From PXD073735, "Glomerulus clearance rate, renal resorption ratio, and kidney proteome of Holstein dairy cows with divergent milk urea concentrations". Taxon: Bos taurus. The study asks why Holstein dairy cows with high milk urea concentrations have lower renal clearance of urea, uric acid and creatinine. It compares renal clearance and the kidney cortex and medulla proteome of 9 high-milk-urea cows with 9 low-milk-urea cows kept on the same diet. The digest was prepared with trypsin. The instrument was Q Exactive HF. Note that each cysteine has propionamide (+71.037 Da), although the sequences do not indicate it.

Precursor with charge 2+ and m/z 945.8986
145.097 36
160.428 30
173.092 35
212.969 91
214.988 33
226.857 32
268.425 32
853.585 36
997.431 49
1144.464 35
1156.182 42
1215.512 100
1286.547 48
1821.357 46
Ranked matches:
1. TAEDSTAAM(ox)SSDSATGSSAK (90%)
PTMs: oxidation on M9 | Monoisotopic mass: 1889.7796 Da | Error: +1.6 ppm | Measured neutral mass: 1889.783 Da
Peaks accounted for: 145.10 a2, 173.09 b2, 997.43 y11, 1144.46 y12, 1215.51 y13, 1286.55 y14